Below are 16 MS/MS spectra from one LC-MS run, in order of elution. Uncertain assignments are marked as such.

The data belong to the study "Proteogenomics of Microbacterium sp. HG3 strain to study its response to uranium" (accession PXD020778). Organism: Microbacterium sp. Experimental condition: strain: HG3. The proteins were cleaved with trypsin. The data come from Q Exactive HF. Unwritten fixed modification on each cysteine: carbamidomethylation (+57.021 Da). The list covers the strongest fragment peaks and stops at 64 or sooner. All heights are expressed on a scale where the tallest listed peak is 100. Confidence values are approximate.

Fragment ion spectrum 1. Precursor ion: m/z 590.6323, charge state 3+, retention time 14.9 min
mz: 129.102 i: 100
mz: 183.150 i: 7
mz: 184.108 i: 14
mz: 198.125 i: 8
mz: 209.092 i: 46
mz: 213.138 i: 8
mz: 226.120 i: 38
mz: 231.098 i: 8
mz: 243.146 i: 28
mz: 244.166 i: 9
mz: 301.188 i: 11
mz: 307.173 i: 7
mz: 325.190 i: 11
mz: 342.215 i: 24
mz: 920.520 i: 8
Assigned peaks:
m/z 244.166: y2 +PK
m/z 301.188: y3 +G
m/z 243.146: b2 +NK
m/z 342.215: b3 +V
m/z 129.102: y1-H2O
m/z 226.120: b2-NH3
m/z 325.190: b3-NH3
Proposed sequence: NKVTEYDGRGTFTGPK (prob. 90%)
PTMs: none
Theoretical neutral mass: 1768.8744 Da
Precursor error: +0.4 ppm
Neutral mass: 1768.875 Da

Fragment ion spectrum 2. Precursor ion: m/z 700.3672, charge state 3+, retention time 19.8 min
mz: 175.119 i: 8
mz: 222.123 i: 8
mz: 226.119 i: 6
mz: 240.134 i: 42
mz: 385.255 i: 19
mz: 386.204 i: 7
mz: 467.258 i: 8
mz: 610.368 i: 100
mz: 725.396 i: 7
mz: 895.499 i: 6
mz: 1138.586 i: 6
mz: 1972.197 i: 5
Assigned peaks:
m/z 175.119: y1 +R
m/z 385.255: y3 +PL
m/z 610.368: y5 +PQ
m/z 725.396: y6 +D
m/z 895.499: y8 +GI
m/z 1138.586: y10 +EN
m/z 386.204: b3 +EKQ
m/z 240.134: b2-H2O
m/z 467.258: b4-H2O
m/z 226.119: internal-PQ
Proposed sequence: EKQVAYNKENGIDPQPLR (prob. 90%)
PTMs: none
Theoretical neutral mass: 2098.0807 Da
Precursor error: -0.5 ppm
Neutral mass: 2098.080 Da

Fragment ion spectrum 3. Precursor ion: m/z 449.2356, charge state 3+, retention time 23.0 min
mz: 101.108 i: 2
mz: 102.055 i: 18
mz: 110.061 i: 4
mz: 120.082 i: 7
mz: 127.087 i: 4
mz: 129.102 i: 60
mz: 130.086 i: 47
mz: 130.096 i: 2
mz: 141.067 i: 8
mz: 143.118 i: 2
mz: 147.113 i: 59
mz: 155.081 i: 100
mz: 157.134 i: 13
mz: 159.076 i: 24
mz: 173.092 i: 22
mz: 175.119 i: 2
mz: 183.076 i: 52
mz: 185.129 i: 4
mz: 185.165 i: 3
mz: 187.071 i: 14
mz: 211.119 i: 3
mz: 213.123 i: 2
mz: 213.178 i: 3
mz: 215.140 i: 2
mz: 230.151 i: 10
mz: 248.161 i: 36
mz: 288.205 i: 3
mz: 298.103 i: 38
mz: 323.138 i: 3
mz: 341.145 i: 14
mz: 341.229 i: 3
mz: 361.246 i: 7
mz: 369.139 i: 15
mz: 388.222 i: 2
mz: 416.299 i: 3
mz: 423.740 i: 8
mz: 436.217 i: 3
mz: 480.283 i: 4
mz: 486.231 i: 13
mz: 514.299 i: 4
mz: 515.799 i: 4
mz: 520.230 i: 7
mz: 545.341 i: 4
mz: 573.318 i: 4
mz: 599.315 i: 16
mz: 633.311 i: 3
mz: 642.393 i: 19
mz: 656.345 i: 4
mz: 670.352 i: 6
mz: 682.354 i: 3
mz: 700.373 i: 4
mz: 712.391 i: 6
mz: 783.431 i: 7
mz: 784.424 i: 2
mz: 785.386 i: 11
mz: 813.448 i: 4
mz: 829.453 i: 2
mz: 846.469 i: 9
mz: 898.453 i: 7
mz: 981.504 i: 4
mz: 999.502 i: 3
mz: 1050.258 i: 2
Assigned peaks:
m/z 147.113: y1 +K
m/z 248.161: y2 +T
m/z 361.246: y3 +L
m/z 388.222: y6 2+ +REE
m/z 846.469: y7 +A
m/z 423.740: y7 2+
m/z 480.283: y8 2+ +I
m/z 515.799: y9 2+ +A
m/z 573.318: y10 2+ +D
m/z 129.102: y1-H2O
m/z 130.086: y1-NH3
m/z 230.151: y2-H2O
m/z 829.453: y7-NH3
m/z 183.076: b2-H2O
m/z 298.103: b3-H2O
m/z 369.139: b4-H2O
m/z 102.055: a1
m/z 173.092: a2
m/z 157.134: internal-AI-CO
m/z 159.076: internal-AD-CO
m/z 185.129: internal-AI
m/z 187.071: internal-AD
m/z 215.140: internal-LT
m/z 341.229: internal-IAR
m/z 486.231: internal-AREE
m/z 101.108: imm. K
Proposed sequence: EADAIAREELTK (prob. 99%)
PTMs: none
Theoretical neutral mass: 1344.6885 Da
Precursor error: -2.6 ppm
Neutral mass: 1344.685 Da

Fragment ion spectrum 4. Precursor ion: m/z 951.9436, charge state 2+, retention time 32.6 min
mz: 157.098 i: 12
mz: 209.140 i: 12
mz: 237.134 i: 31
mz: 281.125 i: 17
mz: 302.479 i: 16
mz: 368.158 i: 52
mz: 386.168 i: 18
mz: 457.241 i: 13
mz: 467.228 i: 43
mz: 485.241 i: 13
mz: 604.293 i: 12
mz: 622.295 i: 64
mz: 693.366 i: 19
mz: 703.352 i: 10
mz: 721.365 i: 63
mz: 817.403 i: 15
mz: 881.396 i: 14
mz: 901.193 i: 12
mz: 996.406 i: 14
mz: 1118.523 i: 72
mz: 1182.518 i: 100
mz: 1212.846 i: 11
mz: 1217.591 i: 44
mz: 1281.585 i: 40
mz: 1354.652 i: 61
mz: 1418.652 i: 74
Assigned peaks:
m/z 881.396: y7
m/z 1182.518: y10 +SVD
m/z 1281.585: y11 +V
m/z 1418.652: y12 +H
m/z 386.168: b4
m/z 485.241: b5 +V
m/z 622.295: b6 +H
m/z 721.365: b7 +V
m/z 1217.591: y11-CH4SO
m/z 1354.652: y12-CH4SO
m/z 281.125: b3-H2O
m/z 368.158: b4-H2O
m/z 467.228: b5-H2O
m/z 703.352: b7-H2O
m/z 1118.523: b11-H2O
m/z 157.098: a2
m/z 457.241: a5
m/z 693.366: a7
m/z 209.140: internal-VH-CO
m/z 237.134: internal-VH
Proposed sequence: SPNSVHVSVDNFM[Oxidation]NSPR (prob. 90%)
PTMs: oxidation on M13
Theoretical neutral mass: 1901.8690 Da
Precursor error: +1.9 ppm
Neutral mass: 1901.873 Da

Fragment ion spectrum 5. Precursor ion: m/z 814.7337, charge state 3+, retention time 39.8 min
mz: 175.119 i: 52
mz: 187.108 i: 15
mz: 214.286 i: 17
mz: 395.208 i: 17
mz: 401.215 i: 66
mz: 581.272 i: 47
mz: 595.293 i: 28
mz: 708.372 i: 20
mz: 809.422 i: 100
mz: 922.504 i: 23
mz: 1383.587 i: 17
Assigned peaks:
m/z 175.119: y1 +R
m/z 401.215: y3 +PE
m/z 595.293: y5 +GH
m/z 708.372: y6 +L
m/z 809.422: y7 +T
m/z 922.504: y8 +L
m/z 187.108: b2 +SV
m/z 395.208: b4 +AH
m/z 581.272: b6 +GE
Proposed sequence: SVAHGEPFATVDGDHLTLGHPER (prob. 90%)
PTMs: none
Theoretical neutral mass: 2441.1724 Da
Precursor error: +2.8 ppm
Neutral mass: 2441.179 Da

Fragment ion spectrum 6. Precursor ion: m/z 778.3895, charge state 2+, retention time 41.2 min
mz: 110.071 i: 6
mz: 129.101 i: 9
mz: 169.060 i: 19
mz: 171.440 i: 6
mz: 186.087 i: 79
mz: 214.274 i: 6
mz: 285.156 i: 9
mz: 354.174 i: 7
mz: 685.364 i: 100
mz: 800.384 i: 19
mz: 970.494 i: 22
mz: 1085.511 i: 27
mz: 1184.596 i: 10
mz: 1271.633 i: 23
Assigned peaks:
m/z 685.364: y7
m/z 800.384: y8 +D
m/z 970.494: y10 +GI
m/z 1085.511: y11 +D
m/z 1184.596: y12 +V
m/z 1271.633: y13 +S
m/z 186.087: b2 +GQ
m/z 285.156: b3 +V
m/z 169.060: b2-NH3
m/z 354.174: b4-H2O
Proposed sequence: GQVSVDGIDPGTASPR (prob. 90%)
PTMs: none
Theoretical neutral mass: 1554.7638 Da
Precursor error: +0.4 ppm
Neutral mass: 1554.764 Da

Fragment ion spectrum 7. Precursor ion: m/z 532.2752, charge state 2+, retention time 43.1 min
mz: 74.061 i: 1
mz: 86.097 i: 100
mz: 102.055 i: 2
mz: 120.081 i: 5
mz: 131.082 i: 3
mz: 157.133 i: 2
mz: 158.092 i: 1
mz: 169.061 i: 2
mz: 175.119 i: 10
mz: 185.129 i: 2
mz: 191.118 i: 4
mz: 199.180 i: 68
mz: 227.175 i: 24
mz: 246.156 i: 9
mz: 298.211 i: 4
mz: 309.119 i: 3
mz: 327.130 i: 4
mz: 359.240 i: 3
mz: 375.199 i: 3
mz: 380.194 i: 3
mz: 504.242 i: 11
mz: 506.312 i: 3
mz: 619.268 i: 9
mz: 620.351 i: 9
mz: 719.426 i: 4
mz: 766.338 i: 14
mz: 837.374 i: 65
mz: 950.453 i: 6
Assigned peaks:
m/z 175.119: y1 +R
m/z 246.156: y2 +A
m/z 375.199: y3 +E
m/z 504.242: y4 +E
m/z 619.268: y5 +D
m/z 766.338: y6 +F
m/z 837.374: y7 +A
m/z 950.453: y8 +I
m/z 227.175: b2 +II
m/z 298.211: b3 +A
m/z 158.092: y1-NH3
m/z 199.180: a2
m/z 157.133: internal-IA-CO
m/z 185.129: internal-IA
m/z 86.097: imm. L/I
m/z 102.055: imm. E
m/z 120.081: imm. F
Proposed sequence: IIAFDEEAR (prob. 99%)
PTMs: none
Theoretical neutral mass: 1062.5346 Da
Precursor error: +1.2 ppm
Neutral mass: 1062.536 Da

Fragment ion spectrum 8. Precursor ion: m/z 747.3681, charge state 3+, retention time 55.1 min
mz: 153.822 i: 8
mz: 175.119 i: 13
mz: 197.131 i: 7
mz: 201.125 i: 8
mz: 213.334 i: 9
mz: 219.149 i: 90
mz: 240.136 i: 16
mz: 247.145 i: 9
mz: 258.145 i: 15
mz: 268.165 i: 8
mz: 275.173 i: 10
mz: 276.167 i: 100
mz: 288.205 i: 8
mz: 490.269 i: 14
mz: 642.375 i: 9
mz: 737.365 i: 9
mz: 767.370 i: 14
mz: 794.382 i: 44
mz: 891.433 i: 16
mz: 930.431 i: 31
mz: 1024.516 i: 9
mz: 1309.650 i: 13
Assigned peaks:
m/z 275.173: y2 +QK
m/z 737.365: y7
m/z 794.382: y8 +G
m/z 247.145: b2 +FV
m/z 891.433: b7
m/z 1309.650: b11
m/z 258.145: y2-NH3
m/z 219.149: a2
m/z 197.131: internal-VP
Proposed sequence: FVPFREDLFASHGGGYNAQK (prob. 90%)
PTMs: none
Theoretical neutral mass: 2239.0811 Da
Precursor error: +0.6 ppm
Neutral mass: 2239.082 Da

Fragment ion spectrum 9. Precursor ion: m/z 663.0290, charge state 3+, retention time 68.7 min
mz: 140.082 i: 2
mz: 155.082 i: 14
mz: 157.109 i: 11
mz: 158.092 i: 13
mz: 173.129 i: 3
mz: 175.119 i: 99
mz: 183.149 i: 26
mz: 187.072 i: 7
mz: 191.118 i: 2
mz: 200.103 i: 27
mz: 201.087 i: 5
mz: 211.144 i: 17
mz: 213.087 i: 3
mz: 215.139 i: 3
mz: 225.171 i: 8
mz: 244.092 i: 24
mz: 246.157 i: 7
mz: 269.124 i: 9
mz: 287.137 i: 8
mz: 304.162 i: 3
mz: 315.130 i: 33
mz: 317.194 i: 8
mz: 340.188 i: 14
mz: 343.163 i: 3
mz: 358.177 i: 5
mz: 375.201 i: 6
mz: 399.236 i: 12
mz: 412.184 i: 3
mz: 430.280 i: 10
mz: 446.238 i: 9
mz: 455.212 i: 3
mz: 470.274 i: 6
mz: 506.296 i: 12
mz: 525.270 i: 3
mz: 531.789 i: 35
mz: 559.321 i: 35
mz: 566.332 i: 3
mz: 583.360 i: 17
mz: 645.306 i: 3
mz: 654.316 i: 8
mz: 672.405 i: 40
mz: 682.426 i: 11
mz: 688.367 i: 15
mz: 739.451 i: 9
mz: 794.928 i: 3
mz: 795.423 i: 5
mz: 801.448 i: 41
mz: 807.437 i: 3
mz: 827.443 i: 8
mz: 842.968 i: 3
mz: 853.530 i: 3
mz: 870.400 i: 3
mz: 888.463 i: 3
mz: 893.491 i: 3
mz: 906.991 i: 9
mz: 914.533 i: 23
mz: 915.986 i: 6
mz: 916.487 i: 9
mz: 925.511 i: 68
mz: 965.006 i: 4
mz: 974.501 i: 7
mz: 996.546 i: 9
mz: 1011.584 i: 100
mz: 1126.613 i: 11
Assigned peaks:
m/z 175.119: y1 +R
m/z 304.162: y2 +E
m/z 375.201: y3 +A
m/z 446.238: y4 +A
m/z 559.321: y5 +L
m/z 688.367: y6 +E
m/z 531.789: y9 2+ +AFR
m/z 794.928: y15 2+
m/z 915.986: y17 2+ +IE
m/z 399.236: b3 +RIE
m/z 470.274: b4 +A
m/z 583.360: b5 +L
m/z 682.426: b6 +V
m/z 739.451: b7 +G
m/z 925.511: b9 +AD
m/z 996.546: b10 +A
m/z 906.991: b17 2+
m/z 157.109: y1-H2O
m/z 158.092: y1-NH3
m/z 287.137: y2-NH3
m/z 358.177: y3-NH3
m/z 827.443: y7-NH3
m/z 974.501: y8-NH3
m/z 191.118: b3-H2O 2+
m/z 566.332: b5-NH3
m/z 187.072: internal-AD
m/z 201.087: internal-EA
m/z 244.092: internal-GAD
m/z 315.130: internal-GADA
m/z 343.163: internal-VGAD
m/z 916.487: y17 2+ iso1
Proposed sequence: RIEALVGADAFRELAAER (prob. 99%)
PTMs: none
Theoretical neutral mass: 1986.0647 Da
Precursor error: +0.3 ppm
Neutral mass: 1986.065 Da

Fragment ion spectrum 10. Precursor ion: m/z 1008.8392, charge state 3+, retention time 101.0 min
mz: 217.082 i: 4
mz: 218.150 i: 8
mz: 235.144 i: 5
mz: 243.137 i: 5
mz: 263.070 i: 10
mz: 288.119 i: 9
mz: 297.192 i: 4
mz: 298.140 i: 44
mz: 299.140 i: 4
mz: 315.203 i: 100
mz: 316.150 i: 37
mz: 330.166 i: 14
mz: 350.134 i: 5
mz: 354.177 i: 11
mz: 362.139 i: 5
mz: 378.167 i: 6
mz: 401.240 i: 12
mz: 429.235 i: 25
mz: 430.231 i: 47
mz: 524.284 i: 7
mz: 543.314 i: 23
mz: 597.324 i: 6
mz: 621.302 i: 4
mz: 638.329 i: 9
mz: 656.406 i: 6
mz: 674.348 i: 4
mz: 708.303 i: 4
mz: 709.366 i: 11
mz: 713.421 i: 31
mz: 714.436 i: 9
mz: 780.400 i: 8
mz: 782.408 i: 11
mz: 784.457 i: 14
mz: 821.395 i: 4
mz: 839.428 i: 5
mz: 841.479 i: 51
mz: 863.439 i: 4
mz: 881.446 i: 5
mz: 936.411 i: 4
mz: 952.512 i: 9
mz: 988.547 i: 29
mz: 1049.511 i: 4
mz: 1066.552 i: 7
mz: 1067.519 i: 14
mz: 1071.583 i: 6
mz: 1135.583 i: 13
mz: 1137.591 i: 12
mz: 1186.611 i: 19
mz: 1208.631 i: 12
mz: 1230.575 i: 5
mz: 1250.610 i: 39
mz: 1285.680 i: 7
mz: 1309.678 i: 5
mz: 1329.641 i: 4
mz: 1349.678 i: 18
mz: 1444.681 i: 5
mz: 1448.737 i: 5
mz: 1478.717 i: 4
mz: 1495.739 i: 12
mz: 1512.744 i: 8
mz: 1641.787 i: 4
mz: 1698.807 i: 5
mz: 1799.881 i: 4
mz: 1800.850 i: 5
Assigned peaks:
m/z 1329.641: y15
m/z 839.428: b9
m/z 952.512: b10 +L
m/z 1137.591: b12 +AN
m/z 1208.631: b13 +A
m/z 1495.739: y17-H2O
m/z 1512.744: parent 2+
Proposed sequence: VGEPTGAARLANAM[Oxidation]VGALGGDGGALTPGEAATR (prob. 60%) / something else (prob. 40%)
Neutral mass: 3023.496 Da

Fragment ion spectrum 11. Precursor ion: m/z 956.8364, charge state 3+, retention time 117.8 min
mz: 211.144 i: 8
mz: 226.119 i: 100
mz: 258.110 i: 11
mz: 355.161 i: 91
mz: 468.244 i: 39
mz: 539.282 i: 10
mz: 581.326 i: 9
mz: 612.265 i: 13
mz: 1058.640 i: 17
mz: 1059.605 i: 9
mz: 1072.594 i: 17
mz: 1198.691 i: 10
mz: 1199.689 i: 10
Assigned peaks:
m/z 1058.640: y9
m/z 1072.594: y20 2+
m/z 258.110: b3 +ADA
m/z 355.161: b4 +P
m/z 612.265: b6 +QE
m/z 226.119: internal-PQ
Proposed sequence: ADAPQELLTALAGLDDTDTRLAITVER (prob. 60%) / something else (prob. 40%)
Neutral mass: 2867.487 Da

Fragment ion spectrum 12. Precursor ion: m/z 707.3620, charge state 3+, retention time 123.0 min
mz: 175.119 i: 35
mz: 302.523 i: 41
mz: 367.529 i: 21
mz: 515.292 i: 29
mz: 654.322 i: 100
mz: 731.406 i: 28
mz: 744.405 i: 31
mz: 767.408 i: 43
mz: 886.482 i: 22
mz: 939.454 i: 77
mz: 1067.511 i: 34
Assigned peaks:
m/z 175.119: y1 +R
m/z 654.322: y6
m/z 767.408: y7 +L
m/z 939.454: y9 +GD
m/z 1067.511: y10 +Q
Proposed sequence: YVNFLFGLVQGDLGTYSAR (prob. 90%)
PTMs: none
Theoretical neutral mass: 2119.0738 Da
Precursor error: -4.6 ppm
Neutral mass: 2119.064 Da

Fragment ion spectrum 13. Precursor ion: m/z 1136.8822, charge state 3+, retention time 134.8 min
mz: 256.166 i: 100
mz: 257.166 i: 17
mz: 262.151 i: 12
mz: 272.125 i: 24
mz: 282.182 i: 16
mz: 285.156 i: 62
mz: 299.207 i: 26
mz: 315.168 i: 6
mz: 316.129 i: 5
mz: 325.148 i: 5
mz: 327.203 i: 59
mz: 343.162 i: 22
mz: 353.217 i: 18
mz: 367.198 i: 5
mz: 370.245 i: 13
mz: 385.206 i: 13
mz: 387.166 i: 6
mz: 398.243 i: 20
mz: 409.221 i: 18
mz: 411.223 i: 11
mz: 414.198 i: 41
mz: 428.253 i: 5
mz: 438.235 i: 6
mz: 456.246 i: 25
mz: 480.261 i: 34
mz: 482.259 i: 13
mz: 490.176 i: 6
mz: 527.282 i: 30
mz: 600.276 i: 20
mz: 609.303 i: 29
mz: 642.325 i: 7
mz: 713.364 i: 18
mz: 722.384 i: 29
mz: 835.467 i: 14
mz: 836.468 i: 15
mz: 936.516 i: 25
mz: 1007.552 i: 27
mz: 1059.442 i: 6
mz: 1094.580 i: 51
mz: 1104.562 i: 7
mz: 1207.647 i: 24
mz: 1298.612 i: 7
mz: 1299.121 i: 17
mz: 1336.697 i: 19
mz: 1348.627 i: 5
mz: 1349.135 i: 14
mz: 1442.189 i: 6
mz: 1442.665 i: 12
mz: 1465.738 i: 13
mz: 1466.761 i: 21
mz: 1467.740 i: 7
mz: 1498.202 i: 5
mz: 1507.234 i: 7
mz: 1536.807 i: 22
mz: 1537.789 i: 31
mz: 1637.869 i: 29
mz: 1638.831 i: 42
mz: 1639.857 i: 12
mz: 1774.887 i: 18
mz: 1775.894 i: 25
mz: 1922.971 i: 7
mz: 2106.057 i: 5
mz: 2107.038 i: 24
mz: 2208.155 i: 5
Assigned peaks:
m/z 262.151: y2 +SR
m/z 409.221: y3 +F
m/z 480.261: y4 +A
m/z 609.303: y5 +E
m/z 722.384: y6 +L
m/z 835.467: y7 +L
m/z 936.516: y8 +T
m/z 1007.552: y9 +A
m/z 1094.580: y10 +S
m/z 1207.647: y11 +I
m/z 1336.697: y12 +E
m/z 1465.738: y13 +E
m/z 1536.807: y14 +A
m/z 1637.869: y15 +T
m/z 1774.887: y16 +H
m/z 2106.057: y19 +PSF
m/z 1348.627: y25 2+
m/z 256.166: b3 +IAA
m/z 327.203: b4 +A
m/z 398.243: b5 +A
m/z 527.282: b6 +E
m/z 713.364: b7 +W
m/z 299.207: a4
m/z 370.245: a5
m/z 272.125: internal-AAE
m/z 285.156: internal-AAAA
m/z 316.129: internal-EW
m/z 343.162: internal-AAAE
m/z 387.166: internal-AEW
m/z 836.468: y7 iso1
m/z 1349.135: y25 2+ iso1
m/z 1775.894: y16 iso1
Proposed sequence: IAAAAEWTGDTDTPSFHTAEEISATLLEAFSR (prob. 99%)
PTMs: none
Theoretical neutral mass: 3407.6157 Da
Precursor error: +2.6 ppm
Neutral mass: 3407.625 Da

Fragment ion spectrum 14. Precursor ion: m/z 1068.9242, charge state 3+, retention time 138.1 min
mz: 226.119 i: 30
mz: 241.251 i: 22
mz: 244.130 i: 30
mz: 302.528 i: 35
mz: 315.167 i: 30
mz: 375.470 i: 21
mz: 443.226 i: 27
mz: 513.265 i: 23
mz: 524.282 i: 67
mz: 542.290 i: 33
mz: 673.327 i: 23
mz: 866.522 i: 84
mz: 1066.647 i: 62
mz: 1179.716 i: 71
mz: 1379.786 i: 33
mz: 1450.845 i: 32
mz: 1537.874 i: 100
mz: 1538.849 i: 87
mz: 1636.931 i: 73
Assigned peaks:
m/z 866.522: y8
m/z 1066.647: y10 +TV
m/z 1179.716: y11 +L
m/z 1379.786: y13 +AE
m/z 1450.845: y14 +A
m/z 1537.874: y15 +S
m/z 1636.931: y16 +V
m/z 244.130: b3 +AAT
m/z 315.167: b4 +A
m/z 443.226: b6 +AG
m/z 542.290: b7 +V
m/z 673.327: b8 +M
m/z 226.119: b3-H2O
m/z 524.282: b7-H2O
m/z 513.265: internal-PTSNI
Proposed sequence: AATAAGVMVVNAPTSNIVSAAELTVGHILSLAR (prob. 90%)
PTMs: none
Theoretical neutral mass: 3203.7336 Da
Precursor error: +5.3 ppm
Neutral mass: 3203.751 Da

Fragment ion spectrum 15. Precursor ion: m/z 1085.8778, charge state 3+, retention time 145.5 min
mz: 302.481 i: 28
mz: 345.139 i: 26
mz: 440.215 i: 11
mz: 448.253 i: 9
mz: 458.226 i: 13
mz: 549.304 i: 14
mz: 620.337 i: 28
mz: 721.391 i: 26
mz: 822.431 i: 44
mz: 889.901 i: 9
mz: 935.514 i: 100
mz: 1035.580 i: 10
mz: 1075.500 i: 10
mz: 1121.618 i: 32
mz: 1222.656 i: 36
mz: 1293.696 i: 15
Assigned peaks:
m/z 448.253: y4
m/z 549.304: y5 +T
m/z 620.337: y6 +A
m/z 721.391: y7 +T
m/z 822.431: y8 +T
m/z 935.514: y9 +I
m/z 1121.618: y11 +SV
m/z 1222.656: y12 +T
m/z 1293.696: y13 +A
m/z 345.139: b4
m/z 458.226: b5 +I
m/z 1075.500: b10
m/z 440.215: b5-H2O
Proposed sequence: ASADILNDQFLNM[Oxidation]DLGDLATSVITTATSSVR (prob. 90%)
PTMs: oxidation on M13
Theoretical neutral mass: 3254.5977 Da
Precursor error: +4.3 ppm
Neutral mass: 3254.612 Da

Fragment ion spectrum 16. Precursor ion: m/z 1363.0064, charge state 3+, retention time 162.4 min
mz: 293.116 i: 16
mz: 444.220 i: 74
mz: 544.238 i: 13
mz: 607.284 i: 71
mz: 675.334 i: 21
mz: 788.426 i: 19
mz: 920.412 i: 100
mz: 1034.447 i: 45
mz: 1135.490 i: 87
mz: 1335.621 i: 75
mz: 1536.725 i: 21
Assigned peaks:
m/z 444.220: y4
m/z 607.284: y5 +Y
m/z 920.412: y8 +PSE
m/z 1034.447: y9 +N
m/z 1135.490: y10 +T
m/z 1335.621: y12 +TV
m/z 675.334: b6
m/z 788.426: b7 +I
m/z 544.238: b5-H2O
m/z 293.116: internal-YE
Proposed sequence: EFGLDLITTAPSVIYEVLTSDTGETVTVTNPSEYPDGR (prob. 60%) / something else (prob. 40%)
Neutral mass: 4085.997 Da